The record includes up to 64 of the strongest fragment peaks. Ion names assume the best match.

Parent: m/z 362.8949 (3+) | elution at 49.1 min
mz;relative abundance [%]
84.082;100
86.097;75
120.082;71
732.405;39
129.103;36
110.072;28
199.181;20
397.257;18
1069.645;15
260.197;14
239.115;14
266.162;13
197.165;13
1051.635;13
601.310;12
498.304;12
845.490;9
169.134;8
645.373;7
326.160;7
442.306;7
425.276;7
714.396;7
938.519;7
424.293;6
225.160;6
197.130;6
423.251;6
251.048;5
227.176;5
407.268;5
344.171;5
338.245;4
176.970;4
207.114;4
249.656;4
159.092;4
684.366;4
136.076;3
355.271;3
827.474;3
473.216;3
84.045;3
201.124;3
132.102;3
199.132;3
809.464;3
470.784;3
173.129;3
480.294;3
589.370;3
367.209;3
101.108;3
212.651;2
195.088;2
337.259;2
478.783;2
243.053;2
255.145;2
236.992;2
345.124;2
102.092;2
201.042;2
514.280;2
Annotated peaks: 132.102 = y(1) +L | 260.197 = y(2) +K | 397.257 = y(3) +H | 199.132 = y(3) 2+ | 498.304 = y(4) +T | 249.656 = y(4) 2+ | 645.373 = y(5) +F | 732.405 = y(6) +S | 845.490 = y(7) +L | 423.251 = y(7) 2+ | 355.271 = b(3) +KLL | 442.306 = b(4) +S | 589.370 = b(5) +F | 827.474 = b(7) +TH | 480.294 = y(4)-H2O | 714.396 = y(6)-H2O | 470.784 = y(8)-H2O 2+ | 225.160 = b(2)-NH3 | 337.259 = b(3)-H2O | 338.245 = b(3)-NH3 | 169.134 = b(3)-H2O 2+ | 424.293 = b(4)-H2O | 425.276 = b(4)-NH3 | 212.651 = b(4)-H2O 2+ | 809.464 = b(7)-H2O | 101.108 = a(1) | 173.129 = int. LS-CO | 199.181 = int. LL-CO | 201.124 = int. LS | 227.176 = int. LL | 239.115 = int. TH | 266.162 = int. HK | 367.209 = int. THK | 473.216 = int. SFTH | 514.280 = int. FTHK | 84.082 = imm. K-NH3 | 86.097 = imm. L/I | 110.072 = imm. H | 120.082 = imm. F
Possible sequences: {"KLLSFTHKL": "99%"}
PTMs: none; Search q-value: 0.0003; Protein match: von Willebrand factor A domain-containing protein 8 (VWA8, A3KMH1); Residues whose order the peaks leave open: K1-L2

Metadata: The sample material stems from Homo sapiens. Experimental condition: extract: MHC class I immunoprecipitated peptides. Protease: none. Mass spectrometer: orbitrap.